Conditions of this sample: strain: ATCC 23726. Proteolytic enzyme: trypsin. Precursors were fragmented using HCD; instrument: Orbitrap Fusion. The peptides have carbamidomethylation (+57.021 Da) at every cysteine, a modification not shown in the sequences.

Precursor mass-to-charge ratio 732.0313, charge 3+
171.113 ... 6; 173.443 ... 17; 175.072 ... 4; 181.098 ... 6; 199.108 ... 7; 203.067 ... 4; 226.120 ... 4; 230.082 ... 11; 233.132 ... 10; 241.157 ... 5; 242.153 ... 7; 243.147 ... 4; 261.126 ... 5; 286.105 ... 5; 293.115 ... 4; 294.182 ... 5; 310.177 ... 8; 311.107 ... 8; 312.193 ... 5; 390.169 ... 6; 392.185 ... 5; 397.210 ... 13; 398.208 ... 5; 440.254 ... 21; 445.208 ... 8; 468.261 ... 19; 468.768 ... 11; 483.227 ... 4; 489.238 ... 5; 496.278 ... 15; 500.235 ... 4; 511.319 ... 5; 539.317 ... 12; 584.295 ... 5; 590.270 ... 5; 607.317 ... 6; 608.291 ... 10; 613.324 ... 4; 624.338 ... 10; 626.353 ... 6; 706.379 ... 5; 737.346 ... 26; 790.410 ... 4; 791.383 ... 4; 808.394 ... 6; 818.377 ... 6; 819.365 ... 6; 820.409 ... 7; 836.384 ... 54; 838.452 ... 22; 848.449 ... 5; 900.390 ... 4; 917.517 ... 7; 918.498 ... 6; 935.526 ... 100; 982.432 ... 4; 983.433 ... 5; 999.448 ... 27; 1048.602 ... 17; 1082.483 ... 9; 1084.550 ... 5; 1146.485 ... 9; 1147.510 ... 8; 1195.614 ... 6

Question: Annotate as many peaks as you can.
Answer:
- 175.07: a2
- 199.11: y3^2
- 203.07: b2
- 233.13: M(+15.99)L-CO internal
- 242.15: LQ internal
- 243.15: NK internal
- 261.13: M(+15.99)L internal
- 293.12: YE internal
- 294.18: LPT-H2O internal
- 310.18: y2
- 311.11: YM(+15.99) internal
- 312.19: LPT internal
- 392.19: YEV internal
- 397.21: y3
- 440.25: PTLQ internal
- 445.21: b4
- 468.26: y8^2
- 496.28: y4
- 539.32: PTLQV internal
- 607.32: y5-NH3
- 624.34: y5
- 626.35: PTLQVS internal
- 818.38: b7-H2O
- 819.37: b7-NH3
- 836.38: b7
- 917.52: y8-H2O
- 918.50: y8-NH3
- 935.53: y8
- 982.43: b8-NH3
- 983.43: b8-NH3 M+1
- 999.45: b8
- 1048.60: y9
- 1082.48: b9-CH4SO
- 1146.49: b9

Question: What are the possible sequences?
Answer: DSNKYEVYM(+15.99)LPTLQVSYK - almost certain, 99%

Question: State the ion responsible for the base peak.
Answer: The ion observed at m/z 935.526 is y8. It represents the last 8 residues (PTLQVSYK), charge 1+.

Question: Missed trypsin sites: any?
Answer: 1 (after K4).

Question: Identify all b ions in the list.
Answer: b2, b4, b7, b8 and b9.